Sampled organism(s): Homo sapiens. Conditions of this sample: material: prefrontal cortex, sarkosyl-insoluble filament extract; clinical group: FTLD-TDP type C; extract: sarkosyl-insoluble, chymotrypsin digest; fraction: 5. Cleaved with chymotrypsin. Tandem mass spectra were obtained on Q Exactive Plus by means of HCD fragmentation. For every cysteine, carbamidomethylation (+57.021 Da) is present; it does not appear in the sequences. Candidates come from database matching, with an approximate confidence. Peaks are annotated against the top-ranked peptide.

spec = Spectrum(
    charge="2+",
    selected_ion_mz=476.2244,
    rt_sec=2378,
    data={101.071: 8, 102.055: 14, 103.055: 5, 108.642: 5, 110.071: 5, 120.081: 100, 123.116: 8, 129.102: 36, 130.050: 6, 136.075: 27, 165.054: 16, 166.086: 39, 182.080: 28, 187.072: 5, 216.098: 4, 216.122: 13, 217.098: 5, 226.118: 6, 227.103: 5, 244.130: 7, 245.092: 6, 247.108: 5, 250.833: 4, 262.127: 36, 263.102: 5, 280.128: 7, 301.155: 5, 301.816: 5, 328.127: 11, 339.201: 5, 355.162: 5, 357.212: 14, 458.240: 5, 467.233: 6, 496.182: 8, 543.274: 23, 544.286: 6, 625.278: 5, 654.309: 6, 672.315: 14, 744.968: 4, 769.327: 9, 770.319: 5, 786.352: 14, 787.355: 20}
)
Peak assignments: y1+ at 166.086 | y2+ at 280.128 | b2+ at 244.130 | b3+ at 357.212 | b5+ at 543.274 | b6+ at 672.315 | b7+ at 786.352 | y2-NH3+ at 263.102 | b2-H2O+ at 226.118 | b2-NH3+ at 227.103 | b3-H2O+ at 339.201 | b6-H2O+ at 654.309 | b7-NH3+ at 769.327 | int. GE at 187.072 | E immonium at 102.055 | F immonium at 120.081
Candidate: KDLGEENF
Chance of being right: 0.99
Close rivals: none found
Modifications: none; Cleavages seen: 5 of 7; Species: Homo sapiens; Neutral mass: 950.434 Da; Order not fixed by the main ion series: K1-D2, G4-E5